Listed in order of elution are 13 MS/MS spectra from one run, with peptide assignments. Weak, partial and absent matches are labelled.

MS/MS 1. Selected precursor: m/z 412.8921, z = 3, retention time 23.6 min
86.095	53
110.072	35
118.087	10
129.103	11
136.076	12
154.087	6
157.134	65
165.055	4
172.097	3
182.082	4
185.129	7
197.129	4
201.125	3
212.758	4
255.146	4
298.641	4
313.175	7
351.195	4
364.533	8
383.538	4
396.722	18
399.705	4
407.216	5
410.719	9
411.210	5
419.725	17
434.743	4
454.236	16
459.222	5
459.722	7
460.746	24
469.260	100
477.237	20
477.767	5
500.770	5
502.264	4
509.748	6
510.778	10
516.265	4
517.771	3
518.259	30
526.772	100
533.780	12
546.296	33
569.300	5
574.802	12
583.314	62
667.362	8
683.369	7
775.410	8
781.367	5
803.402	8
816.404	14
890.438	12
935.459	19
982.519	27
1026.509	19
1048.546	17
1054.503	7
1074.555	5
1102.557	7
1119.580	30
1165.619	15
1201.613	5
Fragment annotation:
- y1, 118.087
- y2, 255.146
- y6, 667.362
- y8++, 469.260
- y8+++, 313.175
- y9++, 526.772
- y10, 1165.619
- y10++, 583.314
- b2, 185.129
- b8++, 434.743
- b9, 982.519
- b10, 1119.580
- y8-NH3++, 460.746
- y9-H2O++, 517.771
- y9-NH3++, 518.259
- y10-NH3++, 574.802
- b10-NH3, 1102.557
- a2, 157.134
- parent-NH3+++, 407.216
- immonium L/I, 86.095
- immonium H, 110.072
Call: ALDNRAARNHV (firm)
Monoisotopic mass: 1235.6483 Da; Matched intensity: 61%; Precursor neutral mass: 1235.654 Da; Order not shown by the fragments: N4-R5, A6-R8

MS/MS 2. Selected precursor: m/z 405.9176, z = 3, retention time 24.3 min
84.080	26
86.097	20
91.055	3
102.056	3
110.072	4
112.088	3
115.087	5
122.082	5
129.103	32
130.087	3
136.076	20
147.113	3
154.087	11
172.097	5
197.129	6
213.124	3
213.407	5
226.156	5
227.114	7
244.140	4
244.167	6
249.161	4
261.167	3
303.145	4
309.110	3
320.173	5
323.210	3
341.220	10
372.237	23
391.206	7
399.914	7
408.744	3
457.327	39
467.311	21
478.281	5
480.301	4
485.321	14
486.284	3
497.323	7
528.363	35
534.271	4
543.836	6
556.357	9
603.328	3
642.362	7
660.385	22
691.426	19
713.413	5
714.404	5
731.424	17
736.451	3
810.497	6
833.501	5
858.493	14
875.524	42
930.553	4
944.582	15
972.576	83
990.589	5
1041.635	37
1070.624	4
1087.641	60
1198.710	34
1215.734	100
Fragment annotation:
- y1, 147.113
- y2, 244.167
- y3, 341.220
- y4, 497.323
- y4++, 249.161
- y5, 660.385
- y6, 731.424
- b2, 244.140
- b3, 372.237
- b4, 485.321
- b5, 556.357
- b7, 875.524
- b8, 972.576
- y1-H2O, 129.103
- y1-NH3, 130.087
- y2-H2O, 226.156
- y3-H2O, 323.210
- b2-NH3, 227.114
- b4-H2O, 467.311
- b7-NH3, 858.493
- b8-NH3++, 478.281
- a4, 457.327
- a5, 528.363
- a8, 944.582
- parent-H2O+++, 399.914
- parent, 1215.734
- immonium K-NH3, 84.080
- immonium L/I, 86.097
- immonium R-NH3, 112.088
- immonium Y, 136.076
Call: SRKLAYRPPK (firm)
Monoisotopic mass: 1214.7248 Da; Matched intensity: 68%; Precursor neutral mass: 1214.731 Da; Order not shown by the fragments: S1-R2

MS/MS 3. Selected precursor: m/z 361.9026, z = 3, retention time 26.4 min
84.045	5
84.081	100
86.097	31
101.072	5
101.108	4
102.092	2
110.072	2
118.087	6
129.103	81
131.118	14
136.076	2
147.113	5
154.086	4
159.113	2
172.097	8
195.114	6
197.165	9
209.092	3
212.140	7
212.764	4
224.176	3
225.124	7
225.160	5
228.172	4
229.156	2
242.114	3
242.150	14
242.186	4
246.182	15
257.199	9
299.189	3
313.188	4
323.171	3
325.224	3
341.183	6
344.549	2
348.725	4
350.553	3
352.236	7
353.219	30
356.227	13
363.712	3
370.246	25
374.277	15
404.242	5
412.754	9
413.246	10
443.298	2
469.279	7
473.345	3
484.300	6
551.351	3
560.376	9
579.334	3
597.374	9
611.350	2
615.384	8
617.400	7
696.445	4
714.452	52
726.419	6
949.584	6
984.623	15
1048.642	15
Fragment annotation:
- y1, 118.087
- y2, 246.182
- y3, 374.277
- y4, 473.345
- y5, 560.376
- y6, 617.400
- y7, 714.452
- b2, 242.186
- b3, 370.246
- b6, 611.350
- y2-H2O, 228.172
- y2-NH3, 229.156
- y7-H2O, 696.445
- y7-H2O++, 348.725
- y8-H2O++, 412.754
- y8-NH3++, 413.246
- b2-H2O, 224.176
- b2-NH3, 225.160
- b3-H2O, 352.236
- b3-NH3, 353.219
- b9-NH3, 949.584
- a1, 101.108
- parent-NH3+++, 356.227
- internal PGS, 242.114
- internal PGSV, 341.183
- internal SVKK, 443.298
- internal PGSVK, 469.279
- internal PGSVKK, 597.374
- immonium Q-NH3, 84.045
- immonium K-NH3, 84.081
- immonium L/I, 86.097
- immonium Q, 101.072
Call: KLQPGSVKKV (firm)
Monoisotopic mass: 1082.6812 Da; Matched intensity: 61%; Precursor neutral mass: 1082.686 Da; Order not shown by the fragments: K1-L2

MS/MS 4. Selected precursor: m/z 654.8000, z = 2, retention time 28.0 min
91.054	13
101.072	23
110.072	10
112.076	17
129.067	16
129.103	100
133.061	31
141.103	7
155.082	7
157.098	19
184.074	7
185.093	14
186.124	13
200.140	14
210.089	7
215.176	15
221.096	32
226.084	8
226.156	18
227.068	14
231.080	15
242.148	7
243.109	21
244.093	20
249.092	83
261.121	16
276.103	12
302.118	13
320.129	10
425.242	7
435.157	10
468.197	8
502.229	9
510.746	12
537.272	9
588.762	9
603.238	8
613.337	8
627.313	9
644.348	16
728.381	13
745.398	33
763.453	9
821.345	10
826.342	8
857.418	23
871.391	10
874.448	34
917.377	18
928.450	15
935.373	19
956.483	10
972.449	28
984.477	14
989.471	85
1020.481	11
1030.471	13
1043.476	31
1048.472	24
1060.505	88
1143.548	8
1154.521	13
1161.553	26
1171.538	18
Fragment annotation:
- y1, 133.061
- y2, 261.121
- y5, 644.348
- y6, 745.398
- y7, 874.448
- y8, 989.471
- y9, 1060.505
- y10, 1161.553
- b2, 249.092
- b3, 320.129
- b4, 435.157
- b7, 821.345
- b8++, 468.197
- b9, 1048.472
- b10++, 588.762
- y2-H2O, 243.109
- y2-NH3, 244.093
- y5-NH3, 627.313
- y6-NH3, 728.381
- y7-NH3, 857.418
- y8-NH3, 972.449
- y9-NH3, 1043.476
- y10-H2O, 1143.548
- b2-CH4SO, 185.093
- b2-H2O, 231.080
- b3-H2O, 302.118
- b8-CH4SO, 871.391
- b8-H2O, 917.377
- b9-CH4SO, 984.477
- b9-H2O, 1030.471
- a2, 221.096
- a9, 1020.481
- internal DETR, 502.229
- immonium Q, 101.072
Call: M(ox)TADETRNLQN (firm)
Monoisotopic mass: 1307.5776 Da; Matched intensity: 65%; Precursor neutral mass: 1307.585 Da; Order not shown by the fragments: none

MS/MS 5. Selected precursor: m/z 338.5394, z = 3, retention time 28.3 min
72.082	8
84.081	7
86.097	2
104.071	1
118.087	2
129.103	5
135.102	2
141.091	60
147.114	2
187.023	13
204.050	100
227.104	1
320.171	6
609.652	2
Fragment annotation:
- y1, 118.087
- immonium V, 72.082
- immonium K-NH3, 84.081
- immonium L/I, 86.097
Call: KLAKQPETV (tentative)
Precursor neutral mass: 1012.596 Da

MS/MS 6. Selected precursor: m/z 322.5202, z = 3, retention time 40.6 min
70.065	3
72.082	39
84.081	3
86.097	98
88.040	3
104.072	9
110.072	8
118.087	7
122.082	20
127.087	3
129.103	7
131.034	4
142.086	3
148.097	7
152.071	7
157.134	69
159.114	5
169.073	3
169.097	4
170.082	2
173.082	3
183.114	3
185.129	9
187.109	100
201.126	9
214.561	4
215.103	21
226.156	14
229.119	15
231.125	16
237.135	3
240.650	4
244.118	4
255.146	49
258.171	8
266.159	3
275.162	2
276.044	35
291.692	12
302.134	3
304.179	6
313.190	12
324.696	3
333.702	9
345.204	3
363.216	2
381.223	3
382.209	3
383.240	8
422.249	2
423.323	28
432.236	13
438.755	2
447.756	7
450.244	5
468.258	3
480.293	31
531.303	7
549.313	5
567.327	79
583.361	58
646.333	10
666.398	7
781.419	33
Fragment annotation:
- y1, 118.087
- y2, 255.146
- y3, 383.240
- y4, 480.293
- y4++, 240.650
- y5, 567.327
- y6, 666.398
- y6++, 333.702
- y7, 781.419
- y8++, 447.756
- b2, 185.129
- y2-H2O, 237.135
- y5-H2O, 549.313
- y5-H2O++, 275.162
- y6-H2O++, 324.696
- y7-H2O++, 382.209
- y8-H2O++, 438.755
- a2, 157.134
- internal VS-CO, 159.114
- internal VS-H2O, 169.097
- internal VS, 187.109
- internal LD-CO, 201.126
- internal DV, 215.103
- internal PK, 226.156
- internal LD, 229.119
- internal KH, 266.159
- internal DVS, 302.134
- internal SPK, 313.190
- internal PKH, 363.216
- internal SPKH, 450.244
- immonium P, 70.065
- immonium V, 72.082
- immonium K-NH3, 84.081
- immonium L/I, 86.097
- immonium D, 88.040
- immonium H, 110.072
Call: ALDVSPKHV (firm)
Monoisotopic mass: 964.5342 Da; Matched intensity: 70%; Precursor neutral mass: 964.539 Da; Order not shown by the fragments: none

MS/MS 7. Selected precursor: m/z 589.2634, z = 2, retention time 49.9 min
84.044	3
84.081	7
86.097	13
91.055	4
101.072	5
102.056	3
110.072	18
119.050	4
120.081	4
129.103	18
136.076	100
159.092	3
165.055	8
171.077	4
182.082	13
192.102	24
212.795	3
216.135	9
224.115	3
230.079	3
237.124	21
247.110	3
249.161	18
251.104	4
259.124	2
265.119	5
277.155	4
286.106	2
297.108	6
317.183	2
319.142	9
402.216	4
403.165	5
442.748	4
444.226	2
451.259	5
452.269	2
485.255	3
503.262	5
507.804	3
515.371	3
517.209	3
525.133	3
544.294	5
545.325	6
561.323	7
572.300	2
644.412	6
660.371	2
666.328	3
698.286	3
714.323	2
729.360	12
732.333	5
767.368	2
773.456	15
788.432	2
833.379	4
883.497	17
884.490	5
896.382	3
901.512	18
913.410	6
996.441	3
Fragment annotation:
- y1, 182.082
- y2, 297.108
- y5, 698.286
- y7, 913.410
- b2, 265.119
- b5, 666.328
- b6, 767.368
- b8, 996.441
- y7-NH3, 896.382
- b2-H2O, 247.110
- a2, 237.124
- internal TSK, 317.183
- internal SKW, 402.216
- internal TSKW, 503.262
- internal WTND, 517.209
- immonium K-NH3, 84.081
- immonium Y, 136.076
- immonium W, 159.092
Call: YTSKWTNDY (firm)
Monoisotopic mass: 1176.5088 Da; Matched intensity: 39%; Precursor neutral mass: 1176.512 Da; Order not shown by the fragments: Y1-T2, S3-K4

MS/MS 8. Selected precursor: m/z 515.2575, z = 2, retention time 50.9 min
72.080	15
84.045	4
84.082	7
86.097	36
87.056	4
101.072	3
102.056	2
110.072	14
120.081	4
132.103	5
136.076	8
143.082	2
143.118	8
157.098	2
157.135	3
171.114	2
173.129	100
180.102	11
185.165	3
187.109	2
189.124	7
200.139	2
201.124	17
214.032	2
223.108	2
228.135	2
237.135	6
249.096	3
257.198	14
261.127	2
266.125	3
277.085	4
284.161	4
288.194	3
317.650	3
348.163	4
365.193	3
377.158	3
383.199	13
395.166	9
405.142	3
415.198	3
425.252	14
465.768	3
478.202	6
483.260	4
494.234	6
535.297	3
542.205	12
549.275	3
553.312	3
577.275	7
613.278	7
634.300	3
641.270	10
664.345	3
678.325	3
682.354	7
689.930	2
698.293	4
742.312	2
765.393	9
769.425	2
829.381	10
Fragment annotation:
- y1, 132.103
- y2, 189.124
- y3, 288.194
- y4, 425.252
- y5, 553.312
- y6, 682.354
- y7++, 415.198
- b2, 201.124
- b3, 348.163
- y2-H2O, 171.114
- y6-H2O, 664.345
- y7-CH4SO, 765.393
- y7-CH4SO++, 383.199
- b3-CH4SO, 284.161
- b6-CH4SO, 678.325
- a2, 173.129
- parent-CH4SO++, 483.260
- internal VG, 157.098
- internal HV, 237.135
- internal LM(ox), 261.127
- internal QH, 266.125
- internal M(ox)E, 277.085
- internal QHV, 365.193
- internal EQH-H2O, 377.158
- internal EQH, 395.166
- internal EQHV, 494.234
- internal M(ox)EQH, 542.205
- immonium V, 72.080
- immonium E-H2O, 84.045
- immonium L/I, 86.097
- immonium Q, 101.072
- immonium E, 102.056
- immonium H, 110.072
Call: SLM(ox)EQHVGI (firm)
Monoisotopic mass: 1028.4961 Da; Matched intensity: 69%; Precursor neutral mass: 1028.500 Da; Order not shown by the fragments: S1-L2

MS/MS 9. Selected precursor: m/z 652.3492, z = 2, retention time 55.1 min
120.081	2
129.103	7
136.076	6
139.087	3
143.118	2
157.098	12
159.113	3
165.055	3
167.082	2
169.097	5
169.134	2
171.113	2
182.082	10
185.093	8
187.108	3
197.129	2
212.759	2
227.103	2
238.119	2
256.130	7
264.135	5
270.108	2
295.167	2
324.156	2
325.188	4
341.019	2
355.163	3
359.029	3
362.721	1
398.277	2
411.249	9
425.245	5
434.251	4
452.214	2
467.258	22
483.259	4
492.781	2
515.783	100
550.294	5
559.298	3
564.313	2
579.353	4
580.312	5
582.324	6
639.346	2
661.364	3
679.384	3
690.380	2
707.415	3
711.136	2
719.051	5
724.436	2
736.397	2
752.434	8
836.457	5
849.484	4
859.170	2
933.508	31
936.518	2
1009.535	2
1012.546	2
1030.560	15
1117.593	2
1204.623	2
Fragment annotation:
- y1, 182.082
- y2, 295.167
- y5, 579.353
- y6, 707.415
- y7, 836.457
- y8, 933.508
- y8++, 467.258
- y9, 1030.560
- y9++, 515.783
- y10, 1117.593
- y10++, 559.298
- y11, 1204.623
- b2, 187.108
- b10, 1009.535
- y6-NH3, 690.380
- y9-H2O, 1012.546
- y10-H2O++, 550.294
- b2-H2O, 169.097
- b3-H2O, 256.130
- a2, 159.113
- internal VG-CO, 129.103
- internal GL-CO, 143.118
- internal VG, 157.098
- internal SP-H2O, 167.082
- internal GL, 171.113
- internal SP, 185.093
- internal PE, 227.103
- internal PPE, 324.156
- internal PEQ, 355.163
- internal KVGL, 398.277
- internal PPEQ, 452.214
- internal PEQK, 483.259
- internal PPEQK, 580.312
- internal PEQKV, 582.324
- internal PEQKVG, 639.346
- internal PPEQKV, 679.384
- immonium Y, 136.076
Call: VSSPPEQKVGLY (firm)
Monoisotopic mass: 1302.6820 Da; Matched intensity: 78%; Precursor neutral mass: 1302.684 Da; Order not shown by the fragments: K8-G10

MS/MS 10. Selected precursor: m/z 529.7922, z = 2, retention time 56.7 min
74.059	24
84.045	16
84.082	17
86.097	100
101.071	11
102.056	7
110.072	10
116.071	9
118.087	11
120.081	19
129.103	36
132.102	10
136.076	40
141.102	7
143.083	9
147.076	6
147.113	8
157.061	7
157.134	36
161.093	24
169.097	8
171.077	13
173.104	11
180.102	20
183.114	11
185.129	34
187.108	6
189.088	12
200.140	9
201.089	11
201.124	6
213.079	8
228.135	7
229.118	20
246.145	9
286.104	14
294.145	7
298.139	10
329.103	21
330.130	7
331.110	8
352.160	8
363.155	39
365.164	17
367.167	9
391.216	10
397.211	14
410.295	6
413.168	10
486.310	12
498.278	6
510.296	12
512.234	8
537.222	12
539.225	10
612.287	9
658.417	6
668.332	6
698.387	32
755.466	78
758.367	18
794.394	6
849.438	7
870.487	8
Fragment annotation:
- y1, 147.113
- y6, 658.417
- y7, 755.466
- y8, 870.487
- b2, 189.088
- y1-H2O, 129.103
- b2-H2O, 171.077
- b3-H2O, 286.104
- a1, 74.059
- a2, 161.093
- internal PAE, 298.139
- internal PAEV, 397.211
- internal DPAE, 413.168
- internal PAEVL, 510.296
- immonium E-H2O, 84.045
- immonium K-NH3, 84.082
- immonium L/I, 86.097
- immonium E, 102.056
Call: TSDPAEVLVK (good)
Monoisotopic mass: 1057.5655 Da; Matched intensity: 41%; Precursor neutral mass: 1057.570 Da; Order not shown by the fragments: T1-S2, A5-V9

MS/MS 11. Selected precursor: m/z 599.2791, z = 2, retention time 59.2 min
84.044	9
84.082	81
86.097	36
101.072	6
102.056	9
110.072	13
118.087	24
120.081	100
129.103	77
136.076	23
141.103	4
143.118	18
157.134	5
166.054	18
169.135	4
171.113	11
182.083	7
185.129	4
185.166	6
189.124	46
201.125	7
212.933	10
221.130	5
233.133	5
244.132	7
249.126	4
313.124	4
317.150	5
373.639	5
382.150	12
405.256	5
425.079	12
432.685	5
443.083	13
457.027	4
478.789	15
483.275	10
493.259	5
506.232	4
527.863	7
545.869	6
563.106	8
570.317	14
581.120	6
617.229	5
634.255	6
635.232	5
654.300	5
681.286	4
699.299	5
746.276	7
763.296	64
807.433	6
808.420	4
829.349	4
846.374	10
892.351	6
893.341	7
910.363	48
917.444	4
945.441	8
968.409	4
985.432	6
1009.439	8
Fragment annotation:
- y1, 118.087
- y2, 189.124
- b5, 634.255
- b6, 763.296
- b6++, 382.150
- b7, 910.363
- b8, 1009.439
- y2-H2O, 171.113
- b5-NH3, 617.229
- b6-CH4SO, 699.299
- b6-NH3, 746.276
- b6-NH3++, 373.639
- b7-H2O, 892.351
- b7-NH3, 893.341
- b8-CH4SO, 945.441
- immonium E-H2O, 84.044
- immonium K-NH3, 84.082
- immonium E, 102.056
- immonium F, 120.081
Call: KM(ox)DENEFVAV (firm)
Monoisotopic mass: 1196.5383 Da; Matched intensity: 51%; Precursor neutral mass: 1196.544 Da; Order not shown by the fragments: K1-N5

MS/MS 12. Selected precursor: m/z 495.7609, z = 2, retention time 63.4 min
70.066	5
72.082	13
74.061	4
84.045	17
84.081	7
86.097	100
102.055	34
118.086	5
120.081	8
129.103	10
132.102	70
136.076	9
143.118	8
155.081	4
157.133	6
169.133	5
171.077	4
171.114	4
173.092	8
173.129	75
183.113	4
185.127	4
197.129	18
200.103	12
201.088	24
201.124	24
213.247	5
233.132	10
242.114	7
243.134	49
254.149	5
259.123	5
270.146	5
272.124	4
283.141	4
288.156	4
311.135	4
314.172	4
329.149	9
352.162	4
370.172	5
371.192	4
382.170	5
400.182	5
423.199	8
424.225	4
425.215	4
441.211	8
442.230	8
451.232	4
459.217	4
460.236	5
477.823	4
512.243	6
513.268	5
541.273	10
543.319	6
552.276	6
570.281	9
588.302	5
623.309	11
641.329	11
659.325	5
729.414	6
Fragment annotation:
- y1, 132.102
- b2, 201.124
- b3, 288.156
- b5, 460.236
- b7, 588.302
- b8, 659.325
- y2-H2O, 243.134
- y3-H2O, 314.172
- b2-H2O, 183.113
- b3-H2O, 270.146
- b4-H2O, 371.192
- b5-H2O, 442.230
- b6-H2O, 513.268
- b7-H2O, 570.281
- b8-H2O, 641.329
- a2, 173.129
- internal TA-H2O, 155.081
- internal TA, 173.092
- internal AAG, 200.103
- internal AE, 201.088
- internal AAE, 272.124
- internal GAAE, 329.149
- immonium T, 74.061
- immonium E-H2O, 84.045
- immonium L/I, 86.097
- immonium E, 102.055
Call: SLSTAAGAAEL (firm)
Monoisotopic mass: 989.5029 Da; Matched intensity: 67%; Precursor neutral mass: 989.507 Da; Order not shown by the fragments: S1-L2, T4-A5, A6-G7, A9-E10

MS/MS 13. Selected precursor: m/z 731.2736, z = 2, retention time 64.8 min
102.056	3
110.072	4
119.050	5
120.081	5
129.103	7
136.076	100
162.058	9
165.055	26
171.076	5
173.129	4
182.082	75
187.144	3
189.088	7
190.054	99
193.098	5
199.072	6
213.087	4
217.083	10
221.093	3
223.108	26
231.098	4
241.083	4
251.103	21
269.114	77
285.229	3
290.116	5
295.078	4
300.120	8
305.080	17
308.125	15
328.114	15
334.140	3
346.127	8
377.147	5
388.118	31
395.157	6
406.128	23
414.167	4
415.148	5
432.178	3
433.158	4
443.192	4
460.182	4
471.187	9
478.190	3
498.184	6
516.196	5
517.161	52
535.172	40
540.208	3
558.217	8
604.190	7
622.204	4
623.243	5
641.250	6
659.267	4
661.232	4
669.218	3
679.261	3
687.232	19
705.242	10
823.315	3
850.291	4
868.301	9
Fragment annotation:
- y1, 182.082
- y2, 269.114
- y3, 432.178
- b1, 190.054
- b2, 305.080
- b3, 406.128
- b4, 535.172
- b5, 622.204
- y2-H2O, 251.103
- y3-H2O, 414.167
- y4-H2O, 471.187
- y5-H2O, 558.217
- b2-CH4SO, 241.083
- b3-H2O, 388.118
- b4-H2O, 517.161
- b5-H2O, 604.190
- b6-H2O, 705.242
- b7-H2O, 868.301
- a1, 162.058
- internal ST-H2O, 171.076
- internal ST, 189.088
- internal GY-CO, 193.098
- internal DT-H2O, 199.072
- internal TE-H2O, 213.087
- internal DT, 217.083
- internal GY, 221.093
- internal TE, 231.098
- internal YSG-H2O, 290.116
- internal YSG, 308.125
- internal DTE-H2O, 328.114
- internal DTE, 346.127
- internal SGYS, 395.157
- internal DTES, 433.158
- immonium E, 102.056
- immonium Y, 136.076
Call: (ac)-M(ox)DTESTYSGYSY (firm)
Monoisotopic mass: 1460.5290 Da; Matched intensity: 79%; Precursor neutral mass: 1460.533 Da; Order not shown by the fragments: T6-G9

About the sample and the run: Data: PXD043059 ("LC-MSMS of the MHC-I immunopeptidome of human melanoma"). The sample is from Homo sapiens. Conditions of this sample: extract: MHC class I immunoprecipitated peptides. Which protease was used? None; the peptides were measured undigested. Instrument of acquisition: orbitrap.